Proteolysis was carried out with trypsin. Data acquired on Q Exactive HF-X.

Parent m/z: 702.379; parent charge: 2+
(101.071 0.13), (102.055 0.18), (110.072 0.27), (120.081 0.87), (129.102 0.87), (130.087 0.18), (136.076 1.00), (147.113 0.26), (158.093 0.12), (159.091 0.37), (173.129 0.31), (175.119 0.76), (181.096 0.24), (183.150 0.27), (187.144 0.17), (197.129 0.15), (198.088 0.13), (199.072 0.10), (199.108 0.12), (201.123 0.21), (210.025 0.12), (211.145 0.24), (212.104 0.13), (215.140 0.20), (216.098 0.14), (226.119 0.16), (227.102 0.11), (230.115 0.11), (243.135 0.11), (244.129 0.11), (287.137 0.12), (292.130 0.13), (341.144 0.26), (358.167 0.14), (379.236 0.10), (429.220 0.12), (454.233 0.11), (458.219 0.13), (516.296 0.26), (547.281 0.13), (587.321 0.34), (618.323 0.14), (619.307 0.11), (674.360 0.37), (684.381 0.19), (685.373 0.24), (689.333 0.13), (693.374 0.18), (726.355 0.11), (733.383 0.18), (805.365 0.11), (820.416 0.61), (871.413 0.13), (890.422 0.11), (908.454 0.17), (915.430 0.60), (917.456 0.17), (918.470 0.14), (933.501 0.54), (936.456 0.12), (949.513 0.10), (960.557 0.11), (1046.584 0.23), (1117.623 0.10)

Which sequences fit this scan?
QSAALLSSVVTGDR
Assignment confidence: very strong

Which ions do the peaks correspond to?
101.071 -> a1, 158.093 -> y1-NH3, 175.119 -> y1, 198.088 -> b2-H2O, 199.072 -> b2-NH3, 212.104 -> internal SAA-H2O, 216.098 -> b2, 230.115 -> internal SAA, 287.137 -> b3, 341.144 -> b4-NH3, 454.233 -> b5-NH3, 547.281 -> y5, 693.374 -> precursor-H2O^2, 733.383 -> y7, 820.416 -> y8, 933.501 -> y9, 1046.584 -> y10, 1117.623 -> y11

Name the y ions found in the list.
y1, y5, y7, y8, y9, y10 and y11.

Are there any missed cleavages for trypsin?
No missed sites.